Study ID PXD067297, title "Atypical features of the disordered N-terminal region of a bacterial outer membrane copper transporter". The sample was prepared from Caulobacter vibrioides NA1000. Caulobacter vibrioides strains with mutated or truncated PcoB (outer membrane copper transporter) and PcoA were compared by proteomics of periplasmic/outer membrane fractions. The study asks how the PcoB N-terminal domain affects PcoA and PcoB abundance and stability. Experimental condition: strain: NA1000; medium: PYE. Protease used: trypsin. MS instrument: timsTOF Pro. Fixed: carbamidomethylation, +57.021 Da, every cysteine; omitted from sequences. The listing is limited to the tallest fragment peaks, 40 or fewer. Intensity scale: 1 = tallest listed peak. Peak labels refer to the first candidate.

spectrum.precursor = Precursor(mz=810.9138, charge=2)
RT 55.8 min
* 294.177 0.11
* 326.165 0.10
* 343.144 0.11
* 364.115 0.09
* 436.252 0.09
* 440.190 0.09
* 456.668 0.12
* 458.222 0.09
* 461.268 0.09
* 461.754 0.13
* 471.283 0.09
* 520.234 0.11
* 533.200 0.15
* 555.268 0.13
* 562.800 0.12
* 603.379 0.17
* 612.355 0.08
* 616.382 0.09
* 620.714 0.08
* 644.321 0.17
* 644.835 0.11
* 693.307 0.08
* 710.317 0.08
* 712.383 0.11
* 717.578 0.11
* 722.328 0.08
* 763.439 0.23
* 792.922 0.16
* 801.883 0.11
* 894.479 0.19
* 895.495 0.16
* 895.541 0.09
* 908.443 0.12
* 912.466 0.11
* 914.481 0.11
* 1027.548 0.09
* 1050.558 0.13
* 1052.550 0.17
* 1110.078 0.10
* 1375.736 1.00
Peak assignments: 616.382 is y5, 763.439 is y6, 894.479 is y7, 1050.558 is y9, 1375.736 is y12, 343.144 is b3, 710.317 is b7-NH3
Top candidate: MNPLDGVMFTQLVR, fairly confident, 90%
Mods: none | Monoisotopic mass: 1619.8164 Da | Mass error: -2.0 ppm | Explained intensity: 33% | Bonds covered: 6 of 13 | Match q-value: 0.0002 | Protein: Single domain receiver protein CleC (cleC, A0A0H3CBT5) | Residues: 62-75 | Organism: Caulobacter vibrioides | Order not fixed by the main ion series: M1-N2, L4-D5, G6-V7, T10-R14